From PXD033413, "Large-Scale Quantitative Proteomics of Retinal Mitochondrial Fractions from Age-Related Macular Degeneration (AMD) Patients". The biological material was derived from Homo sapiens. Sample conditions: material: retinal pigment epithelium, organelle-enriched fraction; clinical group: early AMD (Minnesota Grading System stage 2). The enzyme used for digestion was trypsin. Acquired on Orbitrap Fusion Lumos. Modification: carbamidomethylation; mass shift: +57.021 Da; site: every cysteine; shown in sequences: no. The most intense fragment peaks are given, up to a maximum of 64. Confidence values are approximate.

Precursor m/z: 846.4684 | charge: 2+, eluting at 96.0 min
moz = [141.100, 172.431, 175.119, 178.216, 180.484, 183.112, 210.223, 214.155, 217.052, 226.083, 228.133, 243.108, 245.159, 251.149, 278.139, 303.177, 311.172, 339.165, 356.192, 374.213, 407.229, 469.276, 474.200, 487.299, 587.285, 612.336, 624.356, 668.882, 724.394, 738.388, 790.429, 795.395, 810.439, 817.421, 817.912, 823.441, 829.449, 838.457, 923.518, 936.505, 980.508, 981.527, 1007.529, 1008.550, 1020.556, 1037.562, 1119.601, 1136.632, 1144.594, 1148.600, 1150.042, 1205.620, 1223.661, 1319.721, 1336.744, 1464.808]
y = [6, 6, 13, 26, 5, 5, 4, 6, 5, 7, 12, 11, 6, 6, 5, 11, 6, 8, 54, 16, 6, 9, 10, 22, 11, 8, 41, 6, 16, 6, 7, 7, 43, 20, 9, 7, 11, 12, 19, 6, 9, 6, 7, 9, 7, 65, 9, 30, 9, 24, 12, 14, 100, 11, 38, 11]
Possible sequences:
#1 LNQLSVNLWHLAQR (very strong)
Modified residues: none | Molecular formula: C76H122N24O20 | Monoisotopic mass: 1690.9267 Da | Mass error: -2.6 ppm | Bond coverage: 12 of 13 | Measured neutral mass: 1690.922 Da
Marked peaks:
175.119: y(1)
228.133: b(2)
243.108: internal-NQ
251.149: internal-HL
303.177: y(2)
339.165: b(3)-NH3
356.192: b(3)
374.213: y(3)
469.276: b(4)
487.299: y(4)
612.336: y(10)^2
624.356: y(5)
668.882: y(11)^2
724.394: y(12)-NH3^2
810.439: y(6)
923.518: y(7)
1037.562: y(8)
1119.601: y(9)-NH3
1136.632: y(9)
1223.661: y(10)
1319.721: y(11)-NH3
1336.744: y(11)
1464.808: y(12)